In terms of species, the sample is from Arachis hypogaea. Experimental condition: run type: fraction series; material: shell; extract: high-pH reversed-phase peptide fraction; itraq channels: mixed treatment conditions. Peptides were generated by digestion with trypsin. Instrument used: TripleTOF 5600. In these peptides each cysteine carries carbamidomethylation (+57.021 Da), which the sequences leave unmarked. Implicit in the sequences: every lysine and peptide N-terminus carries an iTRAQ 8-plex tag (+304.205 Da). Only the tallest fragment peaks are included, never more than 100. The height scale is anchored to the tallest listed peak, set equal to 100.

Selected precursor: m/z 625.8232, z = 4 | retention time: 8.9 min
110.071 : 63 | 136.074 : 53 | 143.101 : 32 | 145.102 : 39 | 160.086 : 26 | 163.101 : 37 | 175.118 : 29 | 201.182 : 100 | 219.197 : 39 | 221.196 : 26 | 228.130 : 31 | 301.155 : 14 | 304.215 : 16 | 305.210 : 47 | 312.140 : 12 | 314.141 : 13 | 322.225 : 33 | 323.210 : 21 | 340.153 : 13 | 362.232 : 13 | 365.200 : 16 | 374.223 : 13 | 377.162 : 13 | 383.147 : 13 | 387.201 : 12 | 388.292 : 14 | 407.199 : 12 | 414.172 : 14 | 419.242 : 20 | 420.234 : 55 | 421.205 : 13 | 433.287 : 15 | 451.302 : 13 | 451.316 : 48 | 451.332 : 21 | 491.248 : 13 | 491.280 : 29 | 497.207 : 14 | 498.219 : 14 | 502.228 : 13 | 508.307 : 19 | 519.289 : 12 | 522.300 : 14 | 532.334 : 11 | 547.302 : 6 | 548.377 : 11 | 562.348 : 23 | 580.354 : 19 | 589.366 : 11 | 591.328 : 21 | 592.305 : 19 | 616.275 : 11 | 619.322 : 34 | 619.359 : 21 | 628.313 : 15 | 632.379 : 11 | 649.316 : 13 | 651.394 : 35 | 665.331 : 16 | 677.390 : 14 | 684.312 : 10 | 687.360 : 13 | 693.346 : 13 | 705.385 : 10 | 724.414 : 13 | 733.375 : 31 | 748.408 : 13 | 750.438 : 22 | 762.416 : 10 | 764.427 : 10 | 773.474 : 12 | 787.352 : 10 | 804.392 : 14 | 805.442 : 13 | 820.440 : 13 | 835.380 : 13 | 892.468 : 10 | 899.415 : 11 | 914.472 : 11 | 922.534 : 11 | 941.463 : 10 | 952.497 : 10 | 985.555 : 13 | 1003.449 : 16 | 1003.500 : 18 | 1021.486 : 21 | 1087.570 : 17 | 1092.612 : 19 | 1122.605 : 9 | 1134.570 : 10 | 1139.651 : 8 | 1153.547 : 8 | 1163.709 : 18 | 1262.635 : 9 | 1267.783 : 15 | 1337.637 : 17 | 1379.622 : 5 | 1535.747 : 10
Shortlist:
- DAQNSNSIQVATSTQAEK - 99%
Modified residues: only the fixed ones; Calculated mass: 2499.3026 Da; Matched intensity: 19%; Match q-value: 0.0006; Source protein: DUF4005 domain-containing protein (Ahy_B05g077878, A0A444Z5S4); Protein positions: 190-207; Organism: Arachis hypogaea; Neutral mass: 2499.264 Da; Order not shown by the fragments: Q3-N4, S5-S7, V10-Q15
Labelled peaks: cleaved tag = 305.21 | b1 = 420.23 | y1 = 451.32 | b2 = 491.28 | y2-H2O = 562.35 | y2 = 580.35 | y3 = 651.39 | a4 = 705.39 | b4 = 733.38 | y4-NH3 = 762.42 | b7 = 1021.49 | y8-NH3 = 1122.61 | b8 = 1134.57 | b9 = 1262.64